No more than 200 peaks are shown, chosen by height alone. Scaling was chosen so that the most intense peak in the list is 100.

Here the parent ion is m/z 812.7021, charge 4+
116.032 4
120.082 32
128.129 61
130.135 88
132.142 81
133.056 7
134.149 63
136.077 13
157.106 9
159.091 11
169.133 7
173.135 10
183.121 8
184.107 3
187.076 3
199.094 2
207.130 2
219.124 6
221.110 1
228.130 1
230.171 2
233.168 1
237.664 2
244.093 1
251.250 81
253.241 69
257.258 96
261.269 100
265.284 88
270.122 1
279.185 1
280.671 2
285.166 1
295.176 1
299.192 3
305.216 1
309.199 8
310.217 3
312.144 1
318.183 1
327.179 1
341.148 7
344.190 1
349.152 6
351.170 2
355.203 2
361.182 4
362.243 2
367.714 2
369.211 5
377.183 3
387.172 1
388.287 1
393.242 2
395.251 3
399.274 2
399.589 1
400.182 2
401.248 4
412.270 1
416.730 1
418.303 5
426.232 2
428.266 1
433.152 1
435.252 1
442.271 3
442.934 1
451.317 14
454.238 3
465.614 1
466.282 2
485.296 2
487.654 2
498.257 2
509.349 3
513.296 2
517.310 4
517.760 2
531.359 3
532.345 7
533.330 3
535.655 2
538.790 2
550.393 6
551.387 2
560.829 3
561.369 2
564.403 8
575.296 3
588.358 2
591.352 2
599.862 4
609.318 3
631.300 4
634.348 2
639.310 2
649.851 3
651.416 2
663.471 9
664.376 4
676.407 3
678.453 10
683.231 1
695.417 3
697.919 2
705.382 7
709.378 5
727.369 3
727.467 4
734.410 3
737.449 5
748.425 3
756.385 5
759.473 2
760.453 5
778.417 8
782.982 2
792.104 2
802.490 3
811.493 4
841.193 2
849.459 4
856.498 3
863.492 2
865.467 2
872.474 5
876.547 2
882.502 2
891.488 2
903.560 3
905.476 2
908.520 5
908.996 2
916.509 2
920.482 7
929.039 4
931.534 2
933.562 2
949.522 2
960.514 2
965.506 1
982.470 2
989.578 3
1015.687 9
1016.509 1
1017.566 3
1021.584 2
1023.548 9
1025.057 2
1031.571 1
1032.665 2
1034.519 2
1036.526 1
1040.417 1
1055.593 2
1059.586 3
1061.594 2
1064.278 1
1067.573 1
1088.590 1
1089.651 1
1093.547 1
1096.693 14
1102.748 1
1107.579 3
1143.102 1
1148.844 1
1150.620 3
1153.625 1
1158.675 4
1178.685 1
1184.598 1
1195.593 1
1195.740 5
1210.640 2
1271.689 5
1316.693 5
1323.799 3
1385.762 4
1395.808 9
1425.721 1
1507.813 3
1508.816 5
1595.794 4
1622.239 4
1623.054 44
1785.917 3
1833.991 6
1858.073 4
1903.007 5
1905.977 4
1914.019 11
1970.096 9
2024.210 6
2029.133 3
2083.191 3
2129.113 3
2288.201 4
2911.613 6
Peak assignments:
128.129 tag reporter
130.135 tag reporter
132.142 tag reporter
134.149 tag reporter
159.091 imm W
305.216 cleaved tag
418.303 b1
451.317 y1
533.330 b2
599.862 y8-H2O^2
664.376 b3
737.449 y4
778.417 b4
856.498 y12-NH3^2
891.488 b5
933.562 y6
949.522 y14-NH3^2
1107.579 b7
1316.693 b9-NH3
2129.113 b16
Sequences that fit:
* [+304.2071]-IDMNLTDLLGELQRDPWPVTQGK[+304.2071] - 90%
Elemental formula: C132[13C]14H237N33[15N]4O43S; Mass error: +6.9 ppm; Intensity explained: 26%; Bond coverage: 10 of 22

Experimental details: Biological source: Cricetulus griseus. Experimental condition: run type: fraction series; strain: CHO-K1 GS; material: cells; extract: tryptic peptides, high pH reversed-phase fraction; fraction: fraction 4. Proteolysis: trypsin. The mass spectrometer was timsTOF Pro.